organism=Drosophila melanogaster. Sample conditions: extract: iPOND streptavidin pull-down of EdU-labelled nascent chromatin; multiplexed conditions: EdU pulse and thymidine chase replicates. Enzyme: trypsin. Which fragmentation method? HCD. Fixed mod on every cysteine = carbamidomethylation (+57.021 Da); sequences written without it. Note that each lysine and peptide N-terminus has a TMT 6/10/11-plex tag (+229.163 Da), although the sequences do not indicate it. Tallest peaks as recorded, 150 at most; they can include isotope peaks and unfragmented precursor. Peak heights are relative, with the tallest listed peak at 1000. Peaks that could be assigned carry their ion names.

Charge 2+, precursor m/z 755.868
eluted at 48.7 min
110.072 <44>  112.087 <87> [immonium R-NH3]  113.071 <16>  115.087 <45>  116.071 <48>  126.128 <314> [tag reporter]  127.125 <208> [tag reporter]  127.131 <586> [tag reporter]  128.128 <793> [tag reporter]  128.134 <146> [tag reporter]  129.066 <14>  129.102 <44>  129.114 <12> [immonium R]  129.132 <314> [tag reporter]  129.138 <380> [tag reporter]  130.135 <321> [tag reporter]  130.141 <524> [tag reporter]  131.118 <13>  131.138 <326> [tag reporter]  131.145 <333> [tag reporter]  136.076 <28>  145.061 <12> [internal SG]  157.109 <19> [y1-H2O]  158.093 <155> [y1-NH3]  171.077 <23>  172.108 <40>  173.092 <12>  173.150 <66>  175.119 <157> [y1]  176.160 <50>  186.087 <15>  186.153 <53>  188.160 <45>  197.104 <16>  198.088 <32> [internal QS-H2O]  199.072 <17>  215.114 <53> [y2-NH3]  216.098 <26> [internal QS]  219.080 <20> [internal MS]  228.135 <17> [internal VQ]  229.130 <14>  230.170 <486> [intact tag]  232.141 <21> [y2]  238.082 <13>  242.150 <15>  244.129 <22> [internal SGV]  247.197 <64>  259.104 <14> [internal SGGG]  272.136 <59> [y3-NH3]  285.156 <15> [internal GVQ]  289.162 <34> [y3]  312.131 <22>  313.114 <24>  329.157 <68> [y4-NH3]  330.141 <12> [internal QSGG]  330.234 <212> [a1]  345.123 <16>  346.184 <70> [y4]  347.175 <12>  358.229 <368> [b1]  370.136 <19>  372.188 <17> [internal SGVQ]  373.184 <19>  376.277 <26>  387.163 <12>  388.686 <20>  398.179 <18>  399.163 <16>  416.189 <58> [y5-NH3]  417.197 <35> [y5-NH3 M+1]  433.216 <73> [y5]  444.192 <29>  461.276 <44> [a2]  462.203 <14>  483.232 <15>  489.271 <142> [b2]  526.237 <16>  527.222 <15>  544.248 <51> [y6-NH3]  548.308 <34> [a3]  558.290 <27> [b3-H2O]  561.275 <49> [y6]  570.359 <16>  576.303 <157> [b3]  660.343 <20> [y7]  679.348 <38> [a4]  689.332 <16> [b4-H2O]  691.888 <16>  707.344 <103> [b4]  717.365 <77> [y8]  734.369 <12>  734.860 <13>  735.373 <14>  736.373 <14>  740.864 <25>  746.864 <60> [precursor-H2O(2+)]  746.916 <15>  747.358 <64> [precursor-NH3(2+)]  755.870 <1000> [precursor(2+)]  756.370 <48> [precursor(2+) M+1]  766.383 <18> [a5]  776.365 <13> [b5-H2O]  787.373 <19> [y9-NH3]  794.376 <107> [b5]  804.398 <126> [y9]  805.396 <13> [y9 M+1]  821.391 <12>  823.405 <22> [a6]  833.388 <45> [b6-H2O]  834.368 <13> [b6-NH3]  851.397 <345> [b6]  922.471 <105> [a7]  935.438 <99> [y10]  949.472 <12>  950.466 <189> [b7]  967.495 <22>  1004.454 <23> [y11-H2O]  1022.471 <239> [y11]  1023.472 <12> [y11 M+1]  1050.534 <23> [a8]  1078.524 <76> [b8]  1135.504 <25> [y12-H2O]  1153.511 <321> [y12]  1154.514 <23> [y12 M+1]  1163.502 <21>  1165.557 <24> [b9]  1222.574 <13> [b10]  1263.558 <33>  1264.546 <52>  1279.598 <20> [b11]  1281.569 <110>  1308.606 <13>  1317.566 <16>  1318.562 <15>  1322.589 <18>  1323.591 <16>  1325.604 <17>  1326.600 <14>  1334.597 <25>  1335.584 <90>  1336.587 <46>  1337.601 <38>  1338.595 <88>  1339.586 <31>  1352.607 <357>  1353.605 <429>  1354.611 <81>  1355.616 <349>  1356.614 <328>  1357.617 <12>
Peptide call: QMSMSGVQSGGGR
Estimated confidence: near certain, 99%
PTMs: only the fixed ones; Chemical formula: C56[13C]4H104N19[15N]O21S2; Matched intensity: 75%; Cleavages seen: 12 of 12; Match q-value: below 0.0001; Order not shown by the fragments: none